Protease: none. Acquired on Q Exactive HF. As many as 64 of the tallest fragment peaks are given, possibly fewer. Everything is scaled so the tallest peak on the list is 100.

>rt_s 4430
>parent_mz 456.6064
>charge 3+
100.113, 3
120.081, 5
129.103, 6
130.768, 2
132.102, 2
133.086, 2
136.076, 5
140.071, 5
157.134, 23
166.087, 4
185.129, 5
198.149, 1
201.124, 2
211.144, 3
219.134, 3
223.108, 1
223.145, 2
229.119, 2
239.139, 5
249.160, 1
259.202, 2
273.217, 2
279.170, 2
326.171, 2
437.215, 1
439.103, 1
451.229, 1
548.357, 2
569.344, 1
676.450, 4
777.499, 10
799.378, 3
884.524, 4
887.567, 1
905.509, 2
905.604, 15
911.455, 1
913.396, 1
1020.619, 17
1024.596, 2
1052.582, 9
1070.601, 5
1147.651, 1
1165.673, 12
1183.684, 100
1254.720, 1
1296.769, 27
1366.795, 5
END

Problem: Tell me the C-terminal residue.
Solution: Residue: leucine or isoleucine (L/I).

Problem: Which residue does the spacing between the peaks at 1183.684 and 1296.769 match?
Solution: That is a gap of 113.085, so it matches leucine or isoleucine (L/I) (residue mass 113.084).

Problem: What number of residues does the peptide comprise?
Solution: The peptide has 11 residues.

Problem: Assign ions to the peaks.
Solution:
- y1, 132.102
- y2, 279.170
- y4, 548.357
- y5, 676.450
- y6, 777.499
- y8, 1020.619
- y9, 1183.684
- y10, 1296.769
- b2, 185.129
- y9-H2O, 1165.673
- a2, 157.134
- Imm-F, 120.081
- Imm-Y, 136.076

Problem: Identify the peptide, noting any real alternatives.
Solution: ALYDKTKRIFL (0.99)

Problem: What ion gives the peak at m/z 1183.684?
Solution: m/z 1183.684 is labelled y9, which refers to the last 9 residues (YDKTKRIFL), charge 1+.

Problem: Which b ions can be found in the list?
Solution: b2.